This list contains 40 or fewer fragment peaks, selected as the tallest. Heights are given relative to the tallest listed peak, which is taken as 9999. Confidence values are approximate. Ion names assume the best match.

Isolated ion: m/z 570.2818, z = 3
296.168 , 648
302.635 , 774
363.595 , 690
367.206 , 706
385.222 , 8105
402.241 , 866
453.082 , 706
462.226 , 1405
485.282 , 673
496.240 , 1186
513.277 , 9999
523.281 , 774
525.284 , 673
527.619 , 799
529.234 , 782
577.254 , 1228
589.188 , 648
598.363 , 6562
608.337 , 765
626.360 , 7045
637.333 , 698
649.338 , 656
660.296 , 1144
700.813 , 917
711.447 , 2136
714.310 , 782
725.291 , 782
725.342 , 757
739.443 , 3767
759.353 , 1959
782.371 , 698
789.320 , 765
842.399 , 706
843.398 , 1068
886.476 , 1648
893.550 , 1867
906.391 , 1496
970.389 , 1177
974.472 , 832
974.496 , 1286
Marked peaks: 462.226 y4; 577.254 y5; 970.389 y8; 385.222 b3; 513.277 b4; 626.360 b5; 739.443 b6; 886.476 b7; 660.296 y6-64; 906.391 y8-64; 367.206 b3-18; 485.282 a4; 598.363 a5; 711.447 a6
Candidate sequences:
1. RIDQLIM(ox)VM(ox)DSNNK: 99%
Calculated mass: 1707.8284 Da
Precursor mass error: -2.8 ppm
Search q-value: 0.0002
Measured neutral mass: 1707.824 Da
Residues the ladder does not order: R1-D3, V8-M9, S11-K14

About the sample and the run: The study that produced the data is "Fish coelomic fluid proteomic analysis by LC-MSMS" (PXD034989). Enzyme: trypsin. Recorded on timsTOF Pro.